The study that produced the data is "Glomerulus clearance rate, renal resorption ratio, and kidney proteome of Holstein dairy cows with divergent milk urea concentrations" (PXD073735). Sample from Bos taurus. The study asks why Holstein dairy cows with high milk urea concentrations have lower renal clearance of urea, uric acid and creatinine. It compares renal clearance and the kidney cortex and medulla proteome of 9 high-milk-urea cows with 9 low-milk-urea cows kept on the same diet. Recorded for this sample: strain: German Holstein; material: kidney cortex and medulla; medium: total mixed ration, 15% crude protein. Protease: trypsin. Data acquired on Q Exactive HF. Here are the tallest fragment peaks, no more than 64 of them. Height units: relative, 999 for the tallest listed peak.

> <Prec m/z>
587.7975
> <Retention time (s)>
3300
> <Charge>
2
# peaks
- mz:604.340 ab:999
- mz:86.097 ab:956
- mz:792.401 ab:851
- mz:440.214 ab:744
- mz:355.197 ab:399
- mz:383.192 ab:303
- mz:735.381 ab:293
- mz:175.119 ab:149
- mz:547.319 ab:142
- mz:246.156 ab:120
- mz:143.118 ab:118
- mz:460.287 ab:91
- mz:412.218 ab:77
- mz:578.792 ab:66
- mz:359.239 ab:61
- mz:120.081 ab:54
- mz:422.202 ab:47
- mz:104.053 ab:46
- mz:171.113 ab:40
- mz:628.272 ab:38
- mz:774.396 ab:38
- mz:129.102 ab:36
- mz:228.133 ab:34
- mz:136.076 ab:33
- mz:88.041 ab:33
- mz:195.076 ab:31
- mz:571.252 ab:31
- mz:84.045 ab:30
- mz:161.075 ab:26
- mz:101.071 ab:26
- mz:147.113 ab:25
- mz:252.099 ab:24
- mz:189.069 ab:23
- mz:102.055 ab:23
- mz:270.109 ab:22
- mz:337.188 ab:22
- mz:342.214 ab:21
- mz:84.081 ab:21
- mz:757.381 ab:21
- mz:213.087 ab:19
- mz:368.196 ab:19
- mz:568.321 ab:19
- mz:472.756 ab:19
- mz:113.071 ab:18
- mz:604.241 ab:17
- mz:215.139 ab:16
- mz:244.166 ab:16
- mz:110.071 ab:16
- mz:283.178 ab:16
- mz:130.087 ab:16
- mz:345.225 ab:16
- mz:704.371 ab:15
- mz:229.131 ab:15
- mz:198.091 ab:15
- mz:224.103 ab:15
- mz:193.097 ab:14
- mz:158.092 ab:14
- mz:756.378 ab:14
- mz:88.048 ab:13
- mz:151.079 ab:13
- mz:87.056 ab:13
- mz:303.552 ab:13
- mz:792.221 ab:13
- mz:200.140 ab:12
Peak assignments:
- y(1), 175.119
- y(2), 246.156
- y(3), 359.239
- y(4), 460.287
- y(5), 547.319
- y(6), 604.340
- y(7), 735.381
- y(7)^2+, 368.196
- y(8), 792.401
- b(2), 213.087
- b(3), 270.109
- b(4), 383.192
- b(5), 440.214
- b(6), 571.252
- b(7), 628.272
- y(1)-NH3, 158.092
- y(2)-NH3, 229.131
- y(3)-NH3, 342.214
- y(8)-H2O, 774.396
- y(10)-H2O^2+, 472.756
- b(2)-H2O, 195.076
- b(3)-H2O, 252.099
- b(5)-H2O, 422.202
- a(1), 84.045
- a(4), 355.197
- a(5), 412.218
- precursor-H2O^2+, 578.792
- internal-GL-CO, 143.118
- internal-GM-CO, 161.075
- internal-GL, 171.113
- internal-GM, 189.069
- internal-TL, 215.139
- internal-GLG, 228.133
- L/I immonium, 86.097
- Q immonium, 101.071
- M immonium, 104.053
Shortlist:
1. [Gln->pyro-Glu]-QTGLGMGSTLAR - firm
Molecular formula: C48H83N15O17S | Calculated monoisotopic mass: 1173.5812 Da | Matched intensity: 92% | Bonds covered: 10 of 11 | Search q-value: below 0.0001 | Source protein: Solute carrier family 22 member 6 (SLC22A6, Q864Z3) | Observed mass: 1173.580 Da | Order not fixed by the main ion series: Q1-T2